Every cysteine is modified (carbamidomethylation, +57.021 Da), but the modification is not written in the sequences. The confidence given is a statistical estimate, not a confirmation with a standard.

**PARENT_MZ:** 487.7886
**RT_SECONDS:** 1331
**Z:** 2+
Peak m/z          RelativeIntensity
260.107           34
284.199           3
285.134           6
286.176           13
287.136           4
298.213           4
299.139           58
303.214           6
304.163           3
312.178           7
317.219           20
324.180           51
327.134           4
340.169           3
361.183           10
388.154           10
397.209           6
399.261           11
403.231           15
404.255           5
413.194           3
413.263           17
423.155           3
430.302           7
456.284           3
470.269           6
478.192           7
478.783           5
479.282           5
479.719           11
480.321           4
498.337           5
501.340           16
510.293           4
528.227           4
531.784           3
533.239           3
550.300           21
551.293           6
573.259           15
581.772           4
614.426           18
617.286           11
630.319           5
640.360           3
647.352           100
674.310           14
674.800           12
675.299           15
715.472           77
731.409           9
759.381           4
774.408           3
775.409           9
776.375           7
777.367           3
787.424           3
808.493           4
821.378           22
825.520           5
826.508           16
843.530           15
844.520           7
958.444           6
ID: MQTLAIVAK 0.99
Molecular formula: C43H79N11O12S; Calculated monoisotopic mass: 973.5630 Da; Explained intensity: 34%; Bonds covered: 6 of 8; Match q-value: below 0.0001; Protein's organism: Myxococcus xanthus; Neutral mass: 973.563 Da; Order not shown by the fragments: V7-K9
Ions assigned: 715.472 [y7] | 260.107 [b2] | 317.219 [y3] | 614.426 [y6] | 413.263 [y8-H2O^2] | 501.340 [y5] | 826.508 [y8-NH3] | 843.530 [y8] | 286.176 [int. TLA] | 399.261 [int. TLAI] | 430.302 [y4] | 825.520 [y8-H2O] | 479.282 [precursor-H2O^2 13C] | 478.783 [precursor-H2O^2] | 298.213 [int. LAI] | 284.199 [int. AIV]

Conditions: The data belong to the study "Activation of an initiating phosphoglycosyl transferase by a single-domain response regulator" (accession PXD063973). The sample originates from Myxococcus xanthus DK 1622. The digest was prepared with trypsin. The fragmentation method was HCD, and the measurements were made on Orbitrap Exploris 480.